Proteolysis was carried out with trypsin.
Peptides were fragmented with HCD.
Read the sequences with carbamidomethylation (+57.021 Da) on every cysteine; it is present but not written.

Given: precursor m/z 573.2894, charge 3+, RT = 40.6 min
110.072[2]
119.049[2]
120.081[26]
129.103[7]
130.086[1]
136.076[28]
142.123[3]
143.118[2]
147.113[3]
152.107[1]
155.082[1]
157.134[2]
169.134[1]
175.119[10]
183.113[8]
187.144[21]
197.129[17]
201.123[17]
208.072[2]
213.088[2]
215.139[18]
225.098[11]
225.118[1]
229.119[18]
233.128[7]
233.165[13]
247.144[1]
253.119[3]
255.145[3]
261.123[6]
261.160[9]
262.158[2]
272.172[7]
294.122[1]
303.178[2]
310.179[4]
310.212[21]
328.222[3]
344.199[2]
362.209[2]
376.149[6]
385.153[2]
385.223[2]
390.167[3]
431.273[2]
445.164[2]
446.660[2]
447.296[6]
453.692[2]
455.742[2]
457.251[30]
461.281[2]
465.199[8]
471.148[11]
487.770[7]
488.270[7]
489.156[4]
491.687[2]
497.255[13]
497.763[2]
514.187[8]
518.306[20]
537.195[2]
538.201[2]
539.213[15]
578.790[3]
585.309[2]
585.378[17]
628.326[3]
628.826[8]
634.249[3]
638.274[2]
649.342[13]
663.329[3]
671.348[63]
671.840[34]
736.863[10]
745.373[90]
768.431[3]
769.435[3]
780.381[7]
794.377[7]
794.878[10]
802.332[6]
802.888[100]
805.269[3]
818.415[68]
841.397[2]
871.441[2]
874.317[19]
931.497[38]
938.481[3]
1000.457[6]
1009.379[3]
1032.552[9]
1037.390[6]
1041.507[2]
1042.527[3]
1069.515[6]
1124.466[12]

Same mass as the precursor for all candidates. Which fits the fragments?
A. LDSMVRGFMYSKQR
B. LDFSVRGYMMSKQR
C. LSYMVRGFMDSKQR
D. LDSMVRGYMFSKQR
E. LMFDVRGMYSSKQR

B, peptide LDFSVRGYMMSKQR. Ion types: b and y; matched: 7 for A, 14 for B, 6 for C, 7 for D and 5 for E.

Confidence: confident, 99%
Labelled peaks: 120.08 imm(F); 136.08 imm(Y); 175.12 y1; 201.12 a2; 229.12 b2; 303.18 y2; 431.27 y3; 497.26 y12^3+; 518.31 y4; 578.79 y9^2+; 628.33 y10^2+; 649.34 y5; 663.33 y11-NH3^2+; 671.84 y11^2+; 736.86 y12-NH3^2+; 745.37 y12^2+; 780.38 y6; 794.38 y13-NH3^2+; 794.88 y13-NH3^2+ isotope; 802.89 y13^2+; 938.48 b8; 1069.52 b9